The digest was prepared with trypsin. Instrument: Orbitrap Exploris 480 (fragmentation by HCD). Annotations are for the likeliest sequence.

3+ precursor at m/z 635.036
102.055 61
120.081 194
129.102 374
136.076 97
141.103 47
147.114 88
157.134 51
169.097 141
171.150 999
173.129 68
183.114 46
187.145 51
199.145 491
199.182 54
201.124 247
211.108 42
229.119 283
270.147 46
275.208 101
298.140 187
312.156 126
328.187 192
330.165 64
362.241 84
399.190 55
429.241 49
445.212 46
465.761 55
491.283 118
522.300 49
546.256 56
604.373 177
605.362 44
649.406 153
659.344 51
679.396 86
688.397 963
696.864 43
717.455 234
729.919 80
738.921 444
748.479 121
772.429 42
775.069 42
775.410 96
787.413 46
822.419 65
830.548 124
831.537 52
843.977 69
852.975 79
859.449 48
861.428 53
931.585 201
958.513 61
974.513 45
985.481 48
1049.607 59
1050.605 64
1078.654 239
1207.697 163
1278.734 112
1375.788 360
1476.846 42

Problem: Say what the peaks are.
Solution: a2+ = 171.15, y12++ = 688.40, b2+ = 199.15, y13++ = 738.92, y1-H2O+ = 129.10, y12+ = 1375.79, internal VE = 229.12, internal VT = 201.12, y9+ = 1078.65, y6+ = 717.46, y8+ = 931.59, immonium F = 120.08, b3+ = 328.19, internal PAE = 298.14, y5+ = 604.37, y10+ = 1207.70, internal PA = 169.10, internal EVT-H2O = 312.16, y4+ = 491.28, y11+ = 1278.73, y2+ = 275.21, y1+ = 147.11, y12-H2O++ = 679.40, y3+ = 362.24, y13-H2O++ = 729.92, y15++ = 852.98, y15-H2O++ = 843.98, internal VT-CO = 173.13, internal EVT = 330.17, immonium E = 102.06, internal PAEFT = 546.26, internal TPAE = 399.19, internal PAEFTI = 659.34, internal PA-CO = 141.10, internal PAEF = 445.21, internal TPA = 270.15, internal VT-H2O = 183.11, y13+ = 1476.85, internal VE-H2O = 211.11

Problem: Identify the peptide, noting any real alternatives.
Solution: VVEVTPAEFTIIIESKK
Reliability: high, 99%

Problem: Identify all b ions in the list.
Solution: b2 and b3.

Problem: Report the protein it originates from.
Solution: UPF0179 protein MMP1679 (MMP1679, Q6LWN0, Methanococcus maripaludis), residues 67 to 83.

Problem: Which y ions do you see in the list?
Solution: y1, y2, y3, y4, y5, y6, y8, y9, y10, y11, y12, y13 and y15.